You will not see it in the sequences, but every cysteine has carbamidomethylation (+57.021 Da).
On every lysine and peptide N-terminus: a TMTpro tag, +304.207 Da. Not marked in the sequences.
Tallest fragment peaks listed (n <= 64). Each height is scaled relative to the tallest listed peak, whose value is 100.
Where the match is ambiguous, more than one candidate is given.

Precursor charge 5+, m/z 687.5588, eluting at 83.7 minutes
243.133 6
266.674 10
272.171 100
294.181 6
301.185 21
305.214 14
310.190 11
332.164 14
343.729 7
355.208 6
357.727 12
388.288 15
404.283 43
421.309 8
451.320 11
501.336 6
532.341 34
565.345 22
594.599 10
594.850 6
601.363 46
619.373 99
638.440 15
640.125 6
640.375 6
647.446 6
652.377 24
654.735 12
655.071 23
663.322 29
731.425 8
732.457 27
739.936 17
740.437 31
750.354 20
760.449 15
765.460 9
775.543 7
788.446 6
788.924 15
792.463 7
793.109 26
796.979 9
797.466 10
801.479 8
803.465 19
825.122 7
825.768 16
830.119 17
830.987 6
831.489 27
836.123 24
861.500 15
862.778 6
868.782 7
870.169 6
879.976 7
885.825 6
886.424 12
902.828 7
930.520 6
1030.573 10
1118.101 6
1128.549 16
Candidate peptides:
#1 VQSLEGEKLS(ph)PKS(ph)DISPLT(ph)PR [0.98]
Modifications: phosphorylation on S10, phosphorylation on S13 and phosphorylation on T19; Chemical formula: C123[13C]21H247N30[15N]6O52P3; Monoisotopic mass: 3432.7530 Da; Matched intensity: 56%; Protein: Microtubule-associated protein 1B (MAP1B, P46821); Protein positions: 1770-1790; Protein's organism: Homo sapiens; Residues the ladder does not order: G6-K8, S10-I15, P17-T19, P20-R21
Interpreted peaks: y2 +PR = 272.171, y5 +PLT(ph) = 663.322, y5(2+) = 332.164, y6 +S = 750.354, b1 +V = 404.283, b2 +Q = 532.341, b3 +S = 619.373, b4 +L = 732.457, b5 +E = 861.500, b8(2+) +GEK = 740.437, b9(2+) +L = 796.979, y3-H3PO4 = 355.208, y5-H3PO4 = 565.345, y6-H3PO4 = 652.377, y7-H3PO4 = 765.460, y11-H3PO4(2+) = 788.924, b3-H2O = 601.363, b8-H2O(2+) = 731.425, b10-H3PO4(2+) = 831.489, internal LE = 243.133, tag ion = 305.214

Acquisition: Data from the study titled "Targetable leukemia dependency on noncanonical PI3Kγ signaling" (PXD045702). Organism: Homo sapiens. Urea lysis, reduction/alkylation, LysC/trypsin digestion, TMTpro-18plex labelling, Fe-NTA phosphopeptide enrichment (mini-phos), StageTip desalting; nanoLC on Accucore C18 column, Orbitrap Fusion Lumos with FAIMSpro, high-resolution MS2. Sample details: extract: phosphopeptide enrichment (Fe-NTA). Protein digestion was performed with trypsin. Instrument used: Orbitrap Fusion Lumos. Fragmentation used: HCD.